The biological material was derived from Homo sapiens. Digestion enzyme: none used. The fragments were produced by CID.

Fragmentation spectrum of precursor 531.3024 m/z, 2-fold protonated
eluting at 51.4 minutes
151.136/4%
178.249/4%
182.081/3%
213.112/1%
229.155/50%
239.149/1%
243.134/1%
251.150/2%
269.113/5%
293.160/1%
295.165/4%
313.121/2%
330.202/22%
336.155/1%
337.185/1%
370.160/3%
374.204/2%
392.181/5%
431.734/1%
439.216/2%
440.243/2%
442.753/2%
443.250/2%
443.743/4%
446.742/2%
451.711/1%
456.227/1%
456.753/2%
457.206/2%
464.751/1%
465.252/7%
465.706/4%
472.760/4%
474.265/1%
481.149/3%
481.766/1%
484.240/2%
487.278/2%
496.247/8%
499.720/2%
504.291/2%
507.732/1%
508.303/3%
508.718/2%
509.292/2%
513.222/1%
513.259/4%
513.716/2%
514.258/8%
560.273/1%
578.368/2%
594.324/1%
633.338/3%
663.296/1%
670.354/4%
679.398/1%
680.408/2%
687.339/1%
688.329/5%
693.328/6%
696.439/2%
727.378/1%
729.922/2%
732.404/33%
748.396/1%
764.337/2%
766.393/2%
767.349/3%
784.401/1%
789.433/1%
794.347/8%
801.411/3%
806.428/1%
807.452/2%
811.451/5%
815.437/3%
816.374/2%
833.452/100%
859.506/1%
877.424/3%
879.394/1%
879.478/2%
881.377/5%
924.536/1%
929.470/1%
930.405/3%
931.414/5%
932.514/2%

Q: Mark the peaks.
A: 229.155 is y2; 330.202 is y3; 806.428 is y7; 481.766 is y8++; 504.291 is b4; 633.338 is b5; 732.404 is b6; 833.452 is b7; 472.760 is y8-H2O++; 239.149 is b2-NH3; 815.437 is b7-H2O; 456.753 is b8-H2O++

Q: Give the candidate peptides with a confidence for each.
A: VRTFEVTPI
Match confidence: secure, 99%

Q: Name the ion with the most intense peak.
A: The annotation at m/z 833.452 is b7, which stands for the first 7 residues (VRTFEVT), charge 1+.

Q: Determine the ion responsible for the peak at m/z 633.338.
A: That's b5 at m/z 633.338, in other words the first 5 residues (VRTFE), charge 1+.

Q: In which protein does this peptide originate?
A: Delta(14)-sterol reductase LBR (LBR, Q14739), residues 194 to 202.

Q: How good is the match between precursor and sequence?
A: The expected m/z is 531.3031, making the error -1.4 ppm.